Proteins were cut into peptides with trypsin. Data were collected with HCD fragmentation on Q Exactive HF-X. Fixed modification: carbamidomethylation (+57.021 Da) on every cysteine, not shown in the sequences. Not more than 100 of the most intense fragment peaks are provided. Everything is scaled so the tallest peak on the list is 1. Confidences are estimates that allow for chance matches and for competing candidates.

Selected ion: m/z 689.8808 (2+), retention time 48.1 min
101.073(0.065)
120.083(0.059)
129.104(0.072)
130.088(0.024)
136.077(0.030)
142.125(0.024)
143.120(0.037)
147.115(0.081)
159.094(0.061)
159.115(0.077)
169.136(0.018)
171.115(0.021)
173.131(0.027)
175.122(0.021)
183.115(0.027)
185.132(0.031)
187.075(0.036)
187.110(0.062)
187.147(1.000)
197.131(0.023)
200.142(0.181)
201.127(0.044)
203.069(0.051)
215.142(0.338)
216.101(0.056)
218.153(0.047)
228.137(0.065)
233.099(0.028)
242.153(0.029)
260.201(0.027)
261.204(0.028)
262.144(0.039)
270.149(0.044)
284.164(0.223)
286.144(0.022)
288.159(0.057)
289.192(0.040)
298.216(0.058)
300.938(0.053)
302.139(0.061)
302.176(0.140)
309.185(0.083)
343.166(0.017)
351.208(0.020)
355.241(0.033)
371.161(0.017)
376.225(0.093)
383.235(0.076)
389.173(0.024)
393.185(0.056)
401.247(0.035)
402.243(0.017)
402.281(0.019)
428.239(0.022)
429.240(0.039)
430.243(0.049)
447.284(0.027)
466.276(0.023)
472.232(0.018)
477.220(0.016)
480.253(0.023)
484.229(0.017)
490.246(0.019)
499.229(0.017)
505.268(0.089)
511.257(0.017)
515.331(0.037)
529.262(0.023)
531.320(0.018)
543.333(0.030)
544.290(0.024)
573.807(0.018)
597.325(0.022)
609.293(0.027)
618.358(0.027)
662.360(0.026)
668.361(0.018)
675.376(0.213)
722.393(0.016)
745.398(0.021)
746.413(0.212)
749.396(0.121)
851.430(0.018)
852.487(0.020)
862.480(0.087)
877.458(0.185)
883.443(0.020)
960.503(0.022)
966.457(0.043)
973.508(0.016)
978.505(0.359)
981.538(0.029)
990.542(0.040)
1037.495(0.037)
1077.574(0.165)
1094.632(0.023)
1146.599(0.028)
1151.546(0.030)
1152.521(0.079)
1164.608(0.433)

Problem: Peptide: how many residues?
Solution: 14 residues.

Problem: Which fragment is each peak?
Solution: 187.147 (a2), 1164.608 (y12), 978.505 (y10), 215.142 (b2), 284.164 (b3-H2O), 675.376 (y7), 746.413 (y8), 877.458 (y9), 200.142 (y2-H2O), 1077.574 (y11), 302.176 (b3), 376.225 (y4), 505.268 (y5), 147.115 (y1), 159.115 (int(SV-CO)), 383.235 (b4-H2O), 129.104 (y1-H2O), 187.110 (int(SV)), 288.159 (int(SVT)), 218.153 (y2), 270.149 (int(SVT-H2O)), 201.127 (y2-NH3), 143.120 (int(GI-CO)), 187.075 (int(EG)), 401.247 (b4), 242.153 (int(AGI)), 233.099 (int(TM)), 1146.599 (y12-H2O), 618.358 (y6), 130.088 (y1-NH3), 197.131 (b2-H2O), 960.503 (y10-H2O), 171.115 (int(GI)), 573.807 (y12-H2O 2+)

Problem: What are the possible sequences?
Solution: TISVTMAGIEGTAK (prob. 0.90)
Another precursor seems to contribute: SDVSQLSMEIAAK, 2+, precursor 689.86. Ions: 203.069 (b2), 289.192 (y3), 302.139 (b3), 389.173 (b4), 531.320 (y5), 662.360 (y6), 749.396 (y7), 862.480 (y8), 990.542 (y9)